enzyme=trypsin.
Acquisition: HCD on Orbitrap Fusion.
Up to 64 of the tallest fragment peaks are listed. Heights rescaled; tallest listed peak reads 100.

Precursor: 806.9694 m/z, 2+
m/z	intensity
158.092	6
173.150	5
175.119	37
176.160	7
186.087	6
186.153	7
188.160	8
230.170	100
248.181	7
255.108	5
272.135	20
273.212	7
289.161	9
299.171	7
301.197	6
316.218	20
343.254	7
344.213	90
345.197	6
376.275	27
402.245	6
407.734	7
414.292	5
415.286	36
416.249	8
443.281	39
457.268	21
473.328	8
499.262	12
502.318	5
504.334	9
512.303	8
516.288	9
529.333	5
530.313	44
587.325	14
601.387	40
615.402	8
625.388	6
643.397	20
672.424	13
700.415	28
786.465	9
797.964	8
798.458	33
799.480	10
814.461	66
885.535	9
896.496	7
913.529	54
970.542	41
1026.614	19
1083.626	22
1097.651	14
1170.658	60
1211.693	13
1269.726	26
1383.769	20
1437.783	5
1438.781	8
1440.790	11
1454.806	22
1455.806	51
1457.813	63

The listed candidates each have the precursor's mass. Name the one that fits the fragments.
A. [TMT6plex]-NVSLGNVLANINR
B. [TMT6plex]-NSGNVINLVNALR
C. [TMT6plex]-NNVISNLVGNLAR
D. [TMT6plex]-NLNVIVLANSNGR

Candidate A. Number of matched b and y ions: 21 for A, 5 for B, 5 for C and 3 for D.

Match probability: 99%
Assigned peaks:
158.092 → y_1-NH3
175.119 → y_1
186.087 → int AN
230.170 → cleaved tag
272.135 → y_2-NH3
289.161 → y_2
299.171 → int LAN
316.218 → a_1
344.213 → b_1
402.245 → y_3
415.286 → a_2
443.281 → b_2
457.268 → y_8(2+)
499.262 → y_4-NH3
502.318 → a_3
512.303 → b_3-H2O
516.288 → y_4
530.313 → b_3
587.325 → y_5
615.402 → a_4
625.388 → b_4-H2O
643.397 → b_4
672.424 → a_5
700.415 → b_5
786.465 → a_6
797.964 → precursor-H2O(2+)
798.458 → precursor-NH3(2+)
799.480 → y_7
814.461 → b_6
885.535 → a_7
896.496 → b_7-NH3
913.529 → b_7
970.542 → y_9
1026.614 → b_8
1083.626 → y_10
1097.651 → b_9
1170.658 → y_11
1211.693 → b_10
1269.726 → y_12